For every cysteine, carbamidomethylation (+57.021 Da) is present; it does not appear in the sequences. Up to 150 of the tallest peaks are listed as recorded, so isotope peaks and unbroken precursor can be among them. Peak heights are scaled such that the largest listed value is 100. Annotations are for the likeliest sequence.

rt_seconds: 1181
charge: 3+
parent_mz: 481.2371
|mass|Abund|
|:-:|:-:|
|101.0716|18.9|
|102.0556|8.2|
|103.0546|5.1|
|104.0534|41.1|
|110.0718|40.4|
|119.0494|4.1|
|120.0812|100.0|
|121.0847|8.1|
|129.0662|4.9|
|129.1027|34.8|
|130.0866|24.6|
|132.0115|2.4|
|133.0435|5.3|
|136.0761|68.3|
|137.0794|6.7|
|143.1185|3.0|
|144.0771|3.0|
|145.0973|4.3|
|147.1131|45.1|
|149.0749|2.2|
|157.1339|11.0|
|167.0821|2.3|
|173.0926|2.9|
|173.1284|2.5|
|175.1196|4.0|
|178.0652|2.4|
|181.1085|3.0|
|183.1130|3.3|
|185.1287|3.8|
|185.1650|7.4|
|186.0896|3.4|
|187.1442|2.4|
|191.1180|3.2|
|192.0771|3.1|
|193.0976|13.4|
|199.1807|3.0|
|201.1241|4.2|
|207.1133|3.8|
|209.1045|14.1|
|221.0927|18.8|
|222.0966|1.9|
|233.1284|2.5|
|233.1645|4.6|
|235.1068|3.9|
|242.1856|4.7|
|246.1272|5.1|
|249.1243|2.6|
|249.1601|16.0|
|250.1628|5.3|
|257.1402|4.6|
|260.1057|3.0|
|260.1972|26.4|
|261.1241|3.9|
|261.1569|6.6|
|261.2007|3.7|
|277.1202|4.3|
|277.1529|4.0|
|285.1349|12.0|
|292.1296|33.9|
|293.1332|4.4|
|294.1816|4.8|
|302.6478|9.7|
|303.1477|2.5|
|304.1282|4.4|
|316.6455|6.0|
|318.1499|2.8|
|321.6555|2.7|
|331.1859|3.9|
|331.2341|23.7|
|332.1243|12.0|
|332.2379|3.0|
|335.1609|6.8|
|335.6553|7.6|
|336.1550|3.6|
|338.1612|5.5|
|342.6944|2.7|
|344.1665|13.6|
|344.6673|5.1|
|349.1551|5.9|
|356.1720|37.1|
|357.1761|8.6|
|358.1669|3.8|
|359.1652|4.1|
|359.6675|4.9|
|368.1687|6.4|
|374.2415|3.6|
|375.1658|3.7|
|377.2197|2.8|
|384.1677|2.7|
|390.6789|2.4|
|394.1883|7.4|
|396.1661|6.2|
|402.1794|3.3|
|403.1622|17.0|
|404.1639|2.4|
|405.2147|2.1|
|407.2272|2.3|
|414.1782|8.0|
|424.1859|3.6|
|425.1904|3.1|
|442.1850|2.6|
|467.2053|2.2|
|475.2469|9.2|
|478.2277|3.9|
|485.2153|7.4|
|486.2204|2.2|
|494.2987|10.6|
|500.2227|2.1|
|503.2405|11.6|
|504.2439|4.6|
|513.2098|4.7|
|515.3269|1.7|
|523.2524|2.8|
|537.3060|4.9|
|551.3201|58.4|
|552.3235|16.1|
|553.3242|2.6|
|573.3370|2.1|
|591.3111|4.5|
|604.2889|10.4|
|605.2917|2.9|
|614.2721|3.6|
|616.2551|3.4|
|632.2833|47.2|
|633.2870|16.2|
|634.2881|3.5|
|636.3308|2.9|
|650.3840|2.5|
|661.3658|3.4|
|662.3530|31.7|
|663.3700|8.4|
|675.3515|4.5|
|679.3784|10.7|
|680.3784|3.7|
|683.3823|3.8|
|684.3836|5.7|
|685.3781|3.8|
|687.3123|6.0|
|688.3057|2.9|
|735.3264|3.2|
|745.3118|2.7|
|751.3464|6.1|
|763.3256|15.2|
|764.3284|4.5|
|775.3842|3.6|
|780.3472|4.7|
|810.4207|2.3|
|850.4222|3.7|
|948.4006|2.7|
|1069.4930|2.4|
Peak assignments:
147.1131,y1 +K
260.1972,y2 +L
331.2341,y3 +A
494.2987,y4 +Y
551.3201,y5 +G
679.3784,y6 +Q
810.4207,y7 +M
356.1720,b3 +FAH
503.2405,b4 +F
632.2833,b5 +E
316.6455,b5²⁺
763.3256,b6 +M
948.4006,b8 +QG
129.1027,y1-H2O
130.0866,y1-NH3
242.1856,y2-H2O
662.3530,y6-NH3
338.1612,b3-H2O
614.2721,b5-H2O
745.3118,b6-H2O
191.1180,a2
475.2469,a4
604.2889,a5
735.3264,a6
157.1339,internal-AL-CO
181.1085,internal-AH-CO
185.1287,internal-AL
186.0896,internal-QG
193.0976,internal-GY-CO
207.1133,internal-YA-CO
209.1045,internal-AH
221.0927,internal-GY
235.1068,internal-YA
249.1243,internal-FE-CO
257.1402,internal-HF-CO
260.1057,internal-MQ
277.1202,internal-FE
285.1349,internal-HF
292.1296,internal-GYA
396.1661,internal-HFE-H2O
405.2147,internal-GYAL
414.1782,internal-HFE
485.2153,internal-AHFE
101.0716,Imm-Q
102.0556,Imm-E
104.0534,Imm-M
110.0718,Imm-H
120.0812,Imm-F
136.0761,Imm-Y
121.0847,Imm-F+i
137.0794,Imm-Y+i
222.0966,internal-GY+i
261.2007,y2+i
293.1332,internal-GYA+i
332.2379,y3+i
357.1761,b3+i
486.2204,internal-AHFE+i
504.2439,b4+i
552.3235,y5+i
553.3242,y5+2i
605.2917,a5+i
633.2870,b5+i
634.2881,b5+2i
680.3784,y6+i
764.3284,b6+i
Top candidate: FAHFEMQGYALK
Match confidence: 99%
Monoisotopic mass: 1440.6860 Da
Bonds covered: 9 of 11
Protein: Plasmodium RESA N-terminal domain-containing protein (PF3D7_0936800, Q8I2F2)
Residues: 165-176
Taxon: Plasmodium falciparum

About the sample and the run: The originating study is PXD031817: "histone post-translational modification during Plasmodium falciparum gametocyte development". The sample is from Plasmodium falciparum 3D7. Experimental condition: strain: 3D7; material: gametocytes; extract: acid-extracted histones, in-gel digest. Enzyme used for proteolysis: trypsin. The peptides were measured on Q Exactive Plus.